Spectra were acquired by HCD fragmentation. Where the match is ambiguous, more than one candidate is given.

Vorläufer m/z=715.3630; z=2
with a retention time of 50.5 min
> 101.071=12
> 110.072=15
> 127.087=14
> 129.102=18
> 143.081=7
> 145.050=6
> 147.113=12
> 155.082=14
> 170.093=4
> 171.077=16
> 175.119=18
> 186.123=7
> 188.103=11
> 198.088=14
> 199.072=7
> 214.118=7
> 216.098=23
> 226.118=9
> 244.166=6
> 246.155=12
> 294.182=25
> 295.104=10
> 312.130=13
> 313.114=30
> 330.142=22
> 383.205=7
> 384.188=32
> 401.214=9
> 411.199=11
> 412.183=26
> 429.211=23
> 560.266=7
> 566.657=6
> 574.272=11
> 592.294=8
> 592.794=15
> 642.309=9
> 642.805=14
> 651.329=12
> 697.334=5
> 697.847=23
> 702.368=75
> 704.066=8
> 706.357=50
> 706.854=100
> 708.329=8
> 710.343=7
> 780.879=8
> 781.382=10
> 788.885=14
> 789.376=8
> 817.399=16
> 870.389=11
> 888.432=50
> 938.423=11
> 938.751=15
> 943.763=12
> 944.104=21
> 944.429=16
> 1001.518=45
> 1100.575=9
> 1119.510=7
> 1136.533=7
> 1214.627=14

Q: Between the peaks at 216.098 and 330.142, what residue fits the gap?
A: A residue mass of 114.043, that of asparagine (N), matches the observed gap of 114.044.

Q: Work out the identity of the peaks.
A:
m/z 147.113: y1
m/z 294.182: y2
m/z 702.368: y5
m/z 817.399: y6
m/z 888.432: y7
m/z 1001.518: y8
m/z 1100.575: y9
m/z 1214.627: y10
m/z 651.329: y11(2+)
m/z 216.098: b2
m/z 330.142: b3
m/z 429.211: b4
m/z 1136.533: b10
m/z 642.309: b11(2+)
m/z 129.102: y1-H2O
m/z 198.088: b2-H2O
m/z 199.072: b2-NH3
m/z 312.130: b3-H2O
m/z 313.114: b3-NH3
m/z 411.199: b4-H2O
m/z 412.183: b4-NH3
m/z 710.343: b7-H2O
m/z 1119.510: b10-NH3
m/z 560.266: b10-NH3(2+)
m/z 101.071: a1
m/z 188.103: a2
m/z 401.214: a4
m/z 706.357: precursor-H2O(2+)
m/z 706.854: precursor-NH3(2+)
m/z 186.123: int. NV-CO
m/z 214.118: int. NV
m/z 110.072: Imm-H
m/z 642.805: b11(2+) isotope

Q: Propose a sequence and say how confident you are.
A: QSNVIADHRDFK
Confidence: 99%
Competing matches: none

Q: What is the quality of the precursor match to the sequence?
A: Since the calculated m/z is 715.3628, the error works out to +0.3 ppm.